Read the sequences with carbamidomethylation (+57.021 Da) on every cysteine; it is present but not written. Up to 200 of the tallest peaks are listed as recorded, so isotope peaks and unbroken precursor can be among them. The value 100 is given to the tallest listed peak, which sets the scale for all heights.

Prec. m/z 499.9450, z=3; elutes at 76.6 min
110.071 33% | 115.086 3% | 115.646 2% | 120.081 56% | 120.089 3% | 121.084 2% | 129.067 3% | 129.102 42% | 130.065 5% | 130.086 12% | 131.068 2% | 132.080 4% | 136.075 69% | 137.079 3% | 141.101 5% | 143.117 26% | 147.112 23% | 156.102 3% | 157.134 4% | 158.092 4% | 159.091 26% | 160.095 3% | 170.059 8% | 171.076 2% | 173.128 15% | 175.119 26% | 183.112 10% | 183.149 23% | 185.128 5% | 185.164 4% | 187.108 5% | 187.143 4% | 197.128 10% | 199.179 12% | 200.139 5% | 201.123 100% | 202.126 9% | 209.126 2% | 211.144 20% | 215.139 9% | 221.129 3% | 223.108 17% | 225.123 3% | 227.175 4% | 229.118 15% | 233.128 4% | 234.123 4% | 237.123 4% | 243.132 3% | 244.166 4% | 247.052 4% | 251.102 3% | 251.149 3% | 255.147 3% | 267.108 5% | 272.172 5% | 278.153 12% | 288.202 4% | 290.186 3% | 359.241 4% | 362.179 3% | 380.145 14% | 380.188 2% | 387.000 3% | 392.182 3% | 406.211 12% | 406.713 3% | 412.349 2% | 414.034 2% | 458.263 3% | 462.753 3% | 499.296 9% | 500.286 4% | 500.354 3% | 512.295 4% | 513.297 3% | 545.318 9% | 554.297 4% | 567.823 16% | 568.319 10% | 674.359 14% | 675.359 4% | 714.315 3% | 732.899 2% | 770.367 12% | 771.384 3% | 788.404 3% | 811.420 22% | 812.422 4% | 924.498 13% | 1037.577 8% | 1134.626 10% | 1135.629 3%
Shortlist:
1. ISYPLLHEWALR (very strong)
Theoretical neutral mass: 1496.8140 Da | Precursor mass error: -0.5 ppm | Bonds covered: 10 of 11 | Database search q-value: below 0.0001 | Species: Homo sapiens | Neutral mass: 1496.813 Da | Order not shown by the fragments: I1-S2
Fragment ions: 110.071 imm(H), 136.075 imm(Y), 137.079 imm(Y) isotope, 157.134 int. AL-CO, 158.092 y1-NH3, 159.091 imm(W), 160.095 imm(W) isotope, 173.128 a2, 175.119 y1, 183.112 b2-H2O, 183.149 int. PL-CO, 185.128 int. AL, 199.179 int. LL-CO, 201.123 b2, 202.126 b2 isotope, 211.144 int. PL, 223.108 int. SY-CO, 227.175 int. LL, 251.102 int. SY, 251.149 int. LH, 267.108 int. HE, 288.202 y2, 359.241 y3, 406.211 y6^2+, 406.713 y6^2+ isotope, 462.753 y7^2+, 545.318 y4, 567.823 y9^2+, 568.319 y9^2+ isotope, 674.359 y5, 675.359 y5 isotope, 811.420 y6, 812.422 y6 isotope, 924.498 y7, 1037.577 y8

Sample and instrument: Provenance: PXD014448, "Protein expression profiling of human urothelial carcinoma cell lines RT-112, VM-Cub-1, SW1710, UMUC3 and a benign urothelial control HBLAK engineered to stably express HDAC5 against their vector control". Biological source: Homo sapiens. Recorded for this sample: strain: UM-UC-3; material: cultured cells; genotype: HDAC5 overexpression (lentiviral); health: urothelial carcinoma; medium: DMEM GlutaMAX with 10% fetal calf serum. For digestion, trypsin was used. Fragmentation by HCD; spectra measured on Q Exactive.